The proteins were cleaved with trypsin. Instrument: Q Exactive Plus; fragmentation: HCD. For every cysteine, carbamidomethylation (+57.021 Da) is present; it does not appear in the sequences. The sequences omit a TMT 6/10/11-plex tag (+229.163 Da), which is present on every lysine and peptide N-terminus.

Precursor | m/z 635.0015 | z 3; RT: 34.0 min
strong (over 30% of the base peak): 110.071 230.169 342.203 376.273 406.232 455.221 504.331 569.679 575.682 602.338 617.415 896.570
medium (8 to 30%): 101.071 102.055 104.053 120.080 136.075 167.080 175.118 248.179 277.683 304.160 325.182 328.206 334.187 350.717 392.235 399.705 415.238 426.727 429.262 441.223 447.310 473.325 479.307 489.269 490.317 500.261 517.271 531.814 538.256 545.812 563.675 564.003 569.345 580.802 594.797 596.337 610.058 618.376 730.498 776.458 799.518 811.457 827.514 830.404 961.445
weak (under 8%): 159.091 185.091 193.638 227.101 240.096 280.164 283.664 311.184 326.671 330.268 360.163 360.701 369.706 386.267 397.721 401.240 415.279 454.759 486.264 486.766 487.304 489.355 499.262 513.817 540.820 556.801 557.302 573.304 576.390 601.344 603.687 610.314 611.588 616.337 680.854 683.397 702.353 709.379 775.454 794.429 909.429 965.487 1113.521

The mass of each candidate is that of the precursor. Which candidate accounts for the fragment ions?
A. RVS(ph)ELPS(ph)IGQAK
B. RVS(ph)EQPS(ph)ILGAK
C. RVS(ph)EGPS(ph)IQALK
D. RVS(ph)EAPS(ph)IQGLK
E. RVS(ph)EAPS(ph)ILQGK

B. The b and y ion matches total 5 for A, 10 for B, 5 for C, 5 for D and 4 for E.

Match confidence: firm, 99%
Fragment ions: 101.071 imm Q, 102.055 imm E, 193.638 b(1)^2+, 230.169 whole tag, 277.683 b(3)-H3PO4^2+, 326.671 b(3)^2+, 342.203 b(4)-H3PO4^2+, 376.273 y(1), 386.267 b(1), 406.232 b(5)-H3PO4^2+, 447.310 y(2), 454.759 b(6)-H3PO4^2+, 455.221 b(5)^2+, 487.304 y(3)-NH3, 489.269 y(7)-NH3^2+, 504.331 y(3), 538.256 b(7)-H3PO4^2+, 594.797 b(8)-H3PO4^2+, 602.338 precursor-H3PO4^3+, 617.415 y(4), 683.397 b(4)-H3PO4, 730.498 y(5), 799.518 y(6)-H3PO4, 811.457 b(5)-H3PO4, 896.570 y(7)-H3PO4, 909.429 b(5)